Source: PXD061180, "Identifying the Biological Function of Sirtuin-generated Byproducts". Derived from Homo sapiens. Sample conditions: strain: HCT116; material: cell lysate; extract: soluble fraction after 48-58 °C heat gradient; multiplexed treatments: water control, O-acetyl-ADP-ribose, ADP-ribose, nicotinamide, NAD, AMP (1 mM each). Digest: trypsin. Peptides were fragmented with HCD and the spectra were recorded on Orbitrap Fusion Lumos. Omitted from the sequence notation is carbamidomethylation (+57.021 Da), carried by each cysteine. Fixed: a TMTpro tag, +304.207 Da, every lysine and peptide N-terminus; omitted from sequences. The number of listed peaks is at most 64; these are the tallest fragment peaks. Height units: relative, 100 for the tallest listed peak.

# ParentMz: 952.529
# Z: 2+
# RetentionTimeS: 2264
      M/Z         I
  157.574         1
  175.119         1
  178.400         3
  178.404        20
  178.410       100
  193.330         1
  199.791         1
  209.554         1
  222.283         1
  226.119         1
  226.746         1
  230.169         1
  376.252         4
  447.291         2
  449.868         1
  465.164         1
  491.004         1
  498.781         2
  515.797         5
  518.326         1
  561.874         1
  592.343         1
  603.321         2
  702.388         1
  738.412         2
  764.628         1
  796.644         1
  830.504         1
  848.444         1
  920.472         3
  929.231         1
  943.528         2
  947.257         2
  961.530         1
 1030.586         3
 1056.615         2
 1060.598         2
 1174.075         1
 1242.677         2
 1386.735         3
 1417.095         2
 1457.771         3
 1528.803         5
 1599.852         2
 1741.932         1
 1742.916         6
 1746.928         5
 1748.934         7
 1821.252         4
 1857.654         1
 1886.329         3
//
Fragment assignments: 175.12 is y(1), 603.32 is y(6), 943.53 is y(9), 1056.62 is y(10), 1242.68 is y(12), 1386.74 is y(14), 1457.77 is y(15), 1528.80 is y(16), 376.25 is b(1), 447.29 is b(2), 518.33 is b(3), 848.44 is b(7), 961.53 is b(8), 1060.60 is b(9)
Suggested sequence: AAAGSGEIVQLNVGGTR (90%)
PTMs: only the fixed ones
Elemental formula: C74[13C]7H139N23[15N]2O27
Theoretical neutral mass: 1903.0448 Da
Share of listed intensity explained: 14%
Cleavages seen: 9 of 16
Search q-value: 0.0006
Neutral mass: 1903.043 Da
Cleavage: one end was not made by the enzyme